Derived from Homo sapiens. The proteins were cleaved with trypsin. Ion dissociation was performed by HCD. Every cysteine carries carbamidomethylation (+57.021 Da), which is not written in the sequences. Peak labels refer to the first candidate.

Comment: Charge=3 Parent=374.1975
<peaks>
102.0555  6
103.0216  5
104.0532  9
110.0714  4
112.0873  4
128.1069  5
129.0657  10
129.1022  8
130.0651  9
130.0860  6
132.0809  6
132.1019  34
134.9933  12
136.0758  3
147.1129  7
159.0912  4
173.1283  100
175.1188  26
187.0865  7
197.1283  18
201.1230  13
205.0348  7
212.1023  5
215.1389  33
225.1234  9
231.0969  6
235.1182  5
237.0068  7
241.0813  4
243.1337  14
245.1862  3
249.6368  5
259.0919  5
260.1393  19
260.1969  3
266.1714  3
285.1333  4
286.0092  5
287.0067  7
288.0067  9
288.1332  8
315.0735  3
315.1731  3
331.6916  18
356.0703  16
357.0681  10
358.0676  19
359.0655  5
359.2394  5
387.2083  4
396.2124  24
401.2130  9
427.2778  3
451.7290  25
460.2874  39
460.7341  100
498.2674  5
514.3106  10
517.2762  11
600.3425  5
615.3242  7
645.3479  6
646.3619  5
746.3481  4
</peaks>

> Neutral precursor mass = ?
Result 1119.571 Da; calc: (m/z − 1.00728) × 3.

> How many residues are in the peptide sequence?
Peptide length = 9 residues.

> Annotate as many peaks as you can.
175.1188 -> y1 | 266.1714 -> y4^2 | 331.6916 -> y5^2 | 396.2124 -> y6^2 | 460.7341 -> y7^2 | 517.2762 -> y8^2 | 201.1230 -> b2 | 427.2778 -> y3-NH3 | 514.3106 -> y4-NH3 | 645.3479 -> y5-NH3 | 387.2083 -> y6-H2O^2 | 451.7290 -> y7-H2O^2 | 173.1283 -> a2 | 215.1389 -> int. LE-CO | 225.1234 -> int. LE-H2O | 231.0969 -> int. EE-CO | 241.0813 -> int. EE-H2O | 243.1337 -> int. LE | 259.0919 -> int. EE | 102.0555 -> imm(E) | 104.0532 -> imm(M) | 112.0873 -> imm(R-NH3)

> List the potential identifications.
SLEEMSLRR
Posterior probability: 99%
Also possible: none close

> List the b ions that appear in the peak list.
b2.

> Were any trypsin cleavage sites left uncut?
It contains 1, located after R8.

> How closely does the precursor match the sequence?
We calculate m/z 374.1975, so the error is 0.0 ppm.